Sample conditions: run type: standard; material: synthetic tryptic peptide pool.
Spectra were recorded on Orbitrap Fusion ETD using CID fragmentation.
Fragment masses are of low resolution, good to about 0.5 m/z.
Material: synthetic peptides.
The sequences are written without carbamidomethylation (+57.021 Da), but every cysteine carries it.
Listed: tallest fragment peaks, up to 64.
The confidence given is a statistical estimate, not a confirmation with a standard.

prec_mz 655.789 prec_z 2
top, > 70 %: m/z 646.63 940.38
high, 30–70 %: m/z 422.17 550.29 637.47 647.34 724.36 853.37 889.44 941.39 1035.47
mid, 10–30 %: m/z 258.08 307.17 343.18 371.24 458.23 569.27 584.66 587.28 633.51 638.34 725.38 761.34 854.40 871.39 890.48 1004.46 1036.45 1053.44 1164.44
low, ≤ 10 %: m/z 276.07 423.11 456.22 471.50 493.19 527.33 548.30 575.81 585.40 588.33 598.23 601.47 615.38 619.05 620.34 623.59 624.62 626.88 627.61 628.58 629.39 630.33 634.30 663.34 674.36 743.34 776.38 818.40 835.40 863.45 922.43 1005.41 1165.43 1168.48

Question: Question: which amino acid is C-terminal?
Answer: Lysine, i.e. K.

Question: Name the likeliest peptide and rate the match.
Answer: AADISESSGADCK, probable, 90%

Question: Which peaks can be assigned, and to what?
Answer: y9 940.38; precursor-H2O^2+ 646.63; y6 637.47; y3 422.17; y7 724.36; b10 889.44; y8 853.37; y5 550.29; y9 M+1 941.39; y2 307.17; y11^2+ 584.66; b3 258.08; y6 M+1 638.34; a4 343.18; b12 1164.44; b6 587.28; b4 371.24; b11 1004.46; b10-H2O 871.39; b8 761.34; b5 458.23; y10 1053.44; y7 M+1 725.38; y8 M+1 854.40; b10 M+1 890.48; b6-H2O 569.27; b7 674.36; y4 493.19; y9-H2O 922.43; y3 M+1 423.11; y11 1168.48; b8-H2O 743.34; b12 M+1 1165.43; b9 818.40; y11-H2O^2+ 575.81; b6 M+1 588.33; b11 M+1 1005.41; y10^2+ 527.33; y8-H2O 835.40

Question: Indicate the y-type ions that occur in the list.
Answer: y2, y3, y4, y5, y6, y7, y8, y9, y10 and y11.

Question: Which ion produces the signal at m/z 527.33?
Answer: For m/z 527.33, the assignment is y10^2+: the last 10 residues (ISESSGADCK), charge 2+.

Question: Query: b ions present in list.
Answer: b3, b4, b5, b6, b7, b8, b9, b10, b11 and b12.